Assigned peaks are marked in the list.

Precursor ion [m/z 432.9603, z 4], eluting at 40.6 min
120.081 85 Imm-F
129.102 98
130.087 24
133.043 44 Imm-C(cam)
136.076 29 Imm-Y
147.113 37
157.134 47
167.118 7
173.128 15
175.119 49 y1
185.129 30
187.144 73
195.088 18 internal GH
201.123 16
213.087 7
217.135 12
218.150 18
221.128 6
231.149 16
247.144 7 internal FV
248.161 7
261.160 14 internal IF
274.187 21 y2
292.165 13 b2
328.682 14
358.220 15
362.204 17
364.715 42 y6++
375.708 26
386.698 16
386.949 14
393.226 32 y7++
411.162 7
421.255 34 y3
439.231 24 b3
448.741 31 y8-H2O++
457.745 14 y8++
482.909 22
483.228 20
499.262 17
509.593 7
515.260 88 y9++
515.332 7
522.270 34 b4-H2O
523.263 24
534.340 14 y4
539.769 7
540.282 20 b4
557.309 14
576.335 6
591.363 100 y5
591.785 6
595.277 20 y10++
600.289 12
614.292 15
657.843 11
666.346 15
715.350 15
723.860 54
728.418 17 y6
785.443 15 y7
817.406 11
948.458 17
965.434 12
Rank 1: KYFTC(+57.02)DEGHGIFVR
Confidence: near certain, 99%
Lower-ranked matches: n/a
PTMs: carbamidomethylation on C5
Chemical formula: C78H113N21O22S
Calculated monoisotopic mass: 1727.8090 Da
Matched intensity: 48%
Bonds covered: 12 of 13
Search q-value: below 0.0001
Observed mass: 1727.812 Da
Stretches of unproven order: K1-Y2

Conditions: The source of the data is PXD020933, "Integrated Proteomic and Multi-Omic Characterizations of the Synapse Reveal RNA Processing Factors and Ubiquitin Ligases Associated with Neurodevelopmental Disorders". Organisms in this study: Homo sapiens and Mus musculus. Conditions of this sample: strain: hiPSC-derived induced neurons; material: induced neurons; time: 3 weeks; extract: postsynaptic density fraction. Proteolysis: trypsin. Tandem mass spectra were obtained on Q Exactive by means of HCD fragmentation.